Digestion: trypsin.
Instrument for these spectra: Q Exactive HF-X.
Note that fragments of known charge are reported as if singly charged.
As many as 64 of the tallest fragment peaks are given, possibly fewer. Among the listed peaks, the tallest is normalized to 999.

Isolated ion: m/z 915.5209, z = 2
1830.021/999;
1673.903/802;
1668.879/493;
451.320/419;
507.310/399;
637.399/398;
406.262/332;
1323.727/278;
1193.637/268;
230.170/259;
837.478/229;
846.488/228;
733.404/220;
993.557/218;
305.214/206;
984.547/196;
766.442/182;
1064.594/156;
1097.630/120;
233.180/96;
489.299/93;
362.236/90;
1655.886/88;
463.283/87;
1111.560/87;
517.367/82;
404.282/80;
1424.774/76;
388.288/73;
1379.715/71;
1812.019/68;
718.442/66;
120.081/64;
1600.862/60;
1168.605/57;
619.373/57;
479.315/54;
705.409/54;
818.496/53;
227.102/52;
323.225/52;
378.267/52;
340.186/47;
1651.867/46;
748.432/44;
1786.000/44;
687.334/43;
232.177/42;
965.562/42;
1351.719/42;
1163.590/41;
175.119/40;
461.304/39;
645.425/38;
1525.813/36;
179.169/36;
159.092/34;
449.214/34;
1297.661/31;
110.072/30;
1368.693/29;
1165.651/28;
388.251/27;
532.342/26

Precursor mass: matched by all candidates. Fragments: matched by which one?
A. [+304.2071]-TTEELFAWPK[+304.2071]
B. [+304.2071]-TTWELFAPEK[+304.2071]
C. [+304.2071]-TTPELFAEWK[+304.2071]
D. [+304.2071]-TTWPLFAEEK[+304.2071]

Pick C, [+304.2071]-TTPELFAEWK[+304.2071].

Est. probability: 99%
Annotation: 451.320 -> y1, 637.399 -> y2, 766.442 -> y3, 837.478 -> y4, 984.547 -> y5, 1097.630 -> y6, 1323.727 -> y8, 1424.774 -> y9, 406.262 -> b1, 507.310 -> b2, 733.404 -> b4, 846.488 -> b5, 993.557 -> b6, 1064.594 -> b7, 1193.637 -> b8, 1379.715 -> b9, 748.432 -> y3-H2O, 489.299 -> b2-H2O, 378.267 -> a1, 479.315 -> a2, 705.409 -> a4, 818.496 -> a5, 965.562 -> a6, 1351.719 -> a9, 1830.021 -> prec, 227.102 -> int(PE), 340.186 -> int(PEL), 687.334 -> int(PELFAE), 120.081 -> imm(F), 159.092 -> imm(W), 305.214 -> cleaved tag